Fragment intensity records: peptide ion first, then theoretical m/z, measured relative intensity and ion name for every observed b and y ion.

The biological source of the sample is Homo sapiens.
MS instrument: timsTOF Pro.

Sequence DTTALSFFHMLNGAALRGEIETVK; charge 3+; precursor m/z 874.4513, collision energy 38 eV
picco 347.229: 42 y3
picco 389.167: 70 b4
picco 502.251: 42 b5
picco 589.283: 40 b6
picco 718.337: 22 b13(2+)
picco 735.917: 48 y14(2+)
picco 869.967: 100 y16(2+)
picco 943.501: 56 y17(2+)
picco 1017.035: 44 y18(2+)
picco 1060.552: 71 y19(2+)
picco 1117.094: 24 y20(2+)
picco 1138.062: 61 b21(2+)
picco 1152.612: 40 y21(2+)
picco 1203.136: 24 y22(2+)
picco 1357.743: 29 y13

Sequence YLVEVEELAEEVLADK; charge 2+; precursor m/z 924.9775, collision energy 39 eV
picco 262.140: 35 y2
picco 277.155: 58 b2
picco 333.177: 43 y3
picco 376.223: 64 b3
picco 446.261: 42 y4
picco 505.266: 5 b4
picco 545.329: 53 y5
picco 604.334: 98 b5
picco 674.372: 36 y6
picco 733.377: 26 b6
picco 803.415: 51 y7
picco 862.419: 44 b7
picco 874.452: 100 y8
picco 975.503: 12 b8
picco 987.536: 36 y9
picco 1046.540: 29 b9
picco 1116.578: 59 y10
picco 1245.621: 27 y11
picco 1304.626: 22 b11

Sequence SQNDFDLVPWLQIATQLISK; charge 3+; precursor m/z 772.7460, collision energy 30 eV
picco 460.313: 47 y4
picco 689.419: 37 y6
picco 699.411: 100 y12(2+)
picco 707.263: 42 b6
picco 748.945: 43 y13(2+)
picco 760.456: 47 y7
picco 820.347: 62 b7
picco 873.540: 47 y8
picco 919.416: 41 b8
picco 994.049: 5 y17(2+)
picco 1001.599: 33 y9

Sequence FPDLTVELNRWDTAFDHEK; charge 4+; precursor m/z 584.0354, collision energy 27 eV
picco 276.155: 36 y2
picco 338.158: 100 y5(2+)
picco 360.155: 48 b3
picco 413.214: 43 y3
picco 424.201: 70 y7(2+)
picco 473.239: 52 b4
picco 528.241: 43 y4
picco 574.287: 40 b5
picco 673.356: 62 b6
picco 675.310: 46 y5
picco 709.826: 56 y11(2+)
picco 743.870: 29 b12(2+)
picco 746.347: 33 y6
picco 766.368: 53 y12(2+)
picco 794.394: 49 b13(2+)
picco 802.398: 31 b7
picco 830.889: 58 y13(2+)
picco 847.394: 20 y7
picco 880.424: 51 y14(2+)
picco 930.947: 51 y15(2+)
picco 987.489: 43 y16(2+)
picco 1029.525: 29 b9
picco 1045.003: 48 y17(2+)
picco 1148.501: 28 y9

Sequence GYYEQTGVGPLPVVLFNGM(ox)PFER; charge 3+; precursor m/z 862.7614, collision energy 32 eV
picco 513.198: 94 b4
picco 548.283: 99 y4
picco 563.771: 100 y9(2+)
picco 641.257: 83 b5
picco 711.366: 74 y12(2+)
picco 752.340: 52 y6
picco 866.383: 49 y7
picco 894.479: 33 y16(2+)
picco 898.394: 53 b8
picco 1013.451: 34 y8

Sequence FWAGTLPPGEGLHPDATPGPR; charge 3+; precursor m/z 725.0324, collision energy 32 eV
picco 527.294: 65 y5
picco 676.345: 55 b6
picco 713.358: 93 y7
picco 805.918: 39 y16(2+)
picco 856.442: 74 y17(2+)
picco 922.952: 100 b18(2+)

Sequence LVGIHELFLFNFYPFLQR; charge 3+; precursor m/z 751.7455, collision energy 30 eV
picco 485.761: 24 y7(2+)
picco 563.330: 72 y4
picco 642.361: 83 b11(2+)
picco 649.367: 21 b6
picco 660.383: 100 y5
picco 715.895: 55 b12(2+)
picco 746.393: 62 y11(2+)
picco 762.451: 28 b7
picco 823.446: 46 y6
picco 909.519: 27 b8
picco 970.515: 14 y7
picco 992.528: 39 y15(2+)
picco 1022.603: 36 b9
picco 1084.557: 11 y8
picco 1169.672: 31 b10
picco 1283.715: 22 b11

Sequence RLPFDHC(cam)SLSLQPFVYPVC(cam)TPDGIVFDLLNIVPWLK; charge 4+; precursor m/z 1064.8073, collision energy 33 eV
picco 543.329: 18 y4
picco 629.341: 44 b5
picco 642.397: 49 y5
picco 755.481: 88 y6
picco 776.390: 83 b13(2+)
picco 899.459: 59 b15(2+)
picco 980.991: 100 b16(2+)

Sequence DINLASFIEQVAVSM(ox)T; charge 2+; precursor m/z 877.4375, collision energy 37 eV
picco 343.161: 95 b3
picco 354.133: 84 y3
picco 453.201: 41 y4
picco 456.245: 41 b4
picco 524.238: 49 y5
picco 527.282: 46 b5
picco 614.314: 65 b6
picco 623.307: 44 y6
picco 751.365: 31 y7
picco 761.383: 100 b7
picco 874.467: 60 b8
picco 880.408: 14 y8
picco 993.492: 71 y9
picco 1140.561: 34 y10
picco 1227.593: 27 y11
picco 1301.674: 26 b12

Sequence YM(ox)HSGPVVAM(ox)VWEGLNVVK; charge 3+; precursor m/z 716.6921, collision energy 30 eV
picco 246.181: 23 y2
picco 345.250: 15 y3
picco 394.673: 3 b7(2+)
picco 444.208: 20 b8(2+)
picco 448.165: 22 b3
picco 459.293: 18 y4
picco 472.764: 53 y8(2+)
picco 479.726: 100 b9(2+)
picco 522.298: 29 y9(2+)
picco 535.197: 25 b4
picco 553.244: 54 b10(2+)
picco 572.377: 13 y5
picco 592.218: 22 b5
picco 595.816: 24 y10(2+)
picco 602.778: 44 b11(2+)
picco 629.398: 43 y6
picco 631.334: 27 y11(2+)
picco 680.868: 18 y12(2+)
picco 689.271: 15 b6
picco 695.818: 28 b12(2+)
picco 758.441: 29 y7
picco 760.339: 38 b13(2+)
picco 788.340: 28 b7
picco 845.392: 26 b15(2+)
picco 850.956: 17 y16(2+)
picco 887.408: 14 b8
picco 902.413: 21 b16(2+)
picco 944.520: 46 y8
picco 951.948: 20 b17(2+)
picco 958.445: 49 b9
picco 1001.482: 30 b18(2+)
picco 1043.588: 43 y9
picco 1105.480: 14 b10
picco 1190.624: 20 y10
picco 1204.549: 22 b11
picco 1261.661: 12 y11
picco 1360.729: 8 y12

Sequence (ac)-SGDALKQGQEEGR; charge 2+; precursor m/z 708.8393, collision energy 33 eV
picco 361.183: 100 y3
picco 490.226: 24 y4
picco 618.284: 18 y5
picco 742.373: 59 b7
picco 1056.496: 32 b10
picco 1242.560: 28 b12

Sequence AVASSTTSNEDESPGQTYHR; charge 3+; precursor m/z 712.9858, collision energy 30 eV
picco 429.714: 94 y7(2+)
picco 810.848: 95 y14(2+)
picco 858.422: 20 y7
picco 861.372: 50 y15(2+)
picco 904.888: 71 y16(2+)
picco 983.922: 100 y18(2+)